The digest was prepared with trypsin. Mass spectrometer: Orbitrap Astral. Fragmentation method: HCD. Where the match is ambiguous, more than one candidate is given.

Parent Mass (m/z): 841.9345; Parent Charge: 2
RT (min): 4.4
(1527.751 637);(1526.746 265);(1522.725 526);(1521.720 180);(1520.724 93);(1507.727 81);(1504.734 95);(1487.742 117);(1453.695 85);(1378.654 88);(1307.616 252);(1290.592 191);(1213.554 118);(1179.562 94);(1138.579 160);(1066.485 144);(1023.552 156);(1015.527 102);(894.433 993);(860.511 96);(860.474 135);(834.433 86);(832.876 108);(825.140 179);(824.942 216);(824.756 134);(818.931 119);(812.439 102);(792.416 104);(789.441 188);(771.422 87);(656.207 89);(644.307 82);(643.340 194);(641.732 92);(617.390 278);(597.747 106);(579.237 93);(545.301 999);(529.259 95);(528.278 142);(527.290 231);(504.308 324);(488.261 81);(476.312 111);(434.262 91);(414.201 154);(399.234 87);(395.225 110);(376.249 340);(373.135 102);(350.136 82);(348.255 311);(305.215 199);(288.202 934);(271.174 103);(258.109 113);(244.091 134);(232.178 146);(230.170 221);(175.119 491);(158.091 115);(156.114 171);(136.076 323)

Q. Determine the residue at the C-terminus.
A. That is arginine (R).

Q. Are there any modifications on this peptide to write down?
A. Yes, this peptide has a TMTpro tag on the N-terminus.

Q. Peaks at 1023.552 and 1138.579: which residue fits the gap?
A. A difference of 115.027 is observed; it matches aspartate (D), residue mass 115.027.

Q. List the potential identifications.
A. [TMTpro]-AQLGDAYDQEIR
Certainty: 99%

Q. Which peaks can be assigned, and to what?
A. 136.076 is imm. Y | 158.091 is y1-17 | 175.119 is y1 | 244.091 is internal-DQ | 258.109 is internal-QE | 271.174 is y2-17 | 288.202 is y2 | 305.215 is cleaved tag | 348.255 is a1 | 350.136 is internal-DAY | 373.135 is internal-DQE | 376.249 is b1 | 399.234 is y3-18 | 414.201 is internal-QLGD | 476.312 is a2 | 504.308 is b2 | 527.290 is y4-18 | 528.278 is y4-17 | 545.301 is y4 | 617.390 is b3 | 771.422 is b5-18 | 789.441 is b5 | 860.474 is b6 | 894.433 is y7 | 1023.552 is b7 | 1066.485 is y9 | 1138.579 is b8 | 1179.562 is y10 | 1290.592 is y11-17 | 1307.616 is y11 | 1378.654 is b10-17

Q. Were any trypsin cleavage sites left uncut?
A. No missed sites.

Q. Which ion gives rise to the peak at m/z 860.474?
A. What appears at m/z 860.474 is b6, namely the first 6 residues (AQLGDA), charge 1+.

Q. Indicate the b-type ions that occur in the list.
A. b1, b2, b3, b5, b6, b7 and b8.

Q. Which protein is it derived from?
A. Neurofilament medium polypeptide (NEFM, P07197), residues 144 to 155.